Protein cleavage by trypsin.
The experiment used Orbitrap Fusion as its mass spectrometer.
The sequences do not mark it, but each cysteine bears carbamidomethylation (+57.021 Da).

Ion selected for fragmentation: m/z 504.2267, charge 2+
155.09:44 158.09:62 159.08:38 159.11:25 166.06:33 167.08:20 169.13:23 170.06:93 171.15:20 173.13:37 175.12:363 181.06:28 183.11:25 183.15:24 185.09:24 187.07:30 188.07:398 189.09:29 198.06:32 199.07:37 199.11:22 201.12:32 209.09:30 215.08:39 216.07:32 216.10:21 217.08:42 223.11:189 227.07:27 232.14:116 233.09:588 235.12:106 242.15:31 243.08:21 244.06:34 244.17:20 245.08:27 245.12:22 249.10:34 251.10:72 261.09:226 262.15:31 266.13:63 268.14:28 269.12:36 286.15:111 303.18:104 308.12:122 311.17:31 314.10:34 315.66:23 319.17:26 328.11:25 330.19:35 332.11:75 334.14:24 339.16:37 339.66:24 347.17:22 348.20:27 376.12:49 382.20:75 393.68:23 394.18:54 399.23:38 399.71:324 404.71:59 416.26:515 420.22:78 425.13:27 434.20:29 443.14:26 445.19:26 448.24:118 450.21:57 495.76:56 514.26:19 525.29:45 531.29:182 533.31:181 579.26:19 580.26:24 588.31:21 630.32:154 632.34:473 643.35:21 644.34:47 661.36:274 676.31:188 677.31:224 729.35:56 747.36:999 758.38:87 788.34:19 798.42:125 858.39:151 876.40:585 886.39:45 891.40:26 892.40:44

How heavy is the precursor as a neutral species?
1006.439 Da, from (m/z − 1.00728) × 2.

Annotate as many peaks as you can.
175.12	y1 +R
303.18	y2 +Q
416.26	y3 +L
531.29	y4 +D
632.34	y5 +T
747.36	y6 +D
876.40	y7 +E
261.09	b2 +ME
376.12	b3 +D
158.09	y1-NH3
286.15	y2-NH3
399.23	y3-NH3
514.26	y4-NH3
729.35	y6-H2O
858.39	y7-H2O
243.08	b2-H2O
233.09	a2
189.09	int(DT-CO)
199.07	int(DT-H2O)
217.08	int(DT)
227.07	int(ED-H2O)
242.15	int(LQ)
245.08	int(ED)
314.10	int(DTD-H2O)
332.11	int(DTD)
445.19	int(DTDL)

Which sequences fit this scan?
MEDTDLQR
Estimated confidence: near certain
Alternative assignments: none close
Likely co-fragmented peptide: SYGAPVSDGR, charge 2, m/z 504.74; its peaks: y2 232.14, b2 251.10, b3 308.12, y3 347.17, y4 434.20, y6 630.32, y8 758.38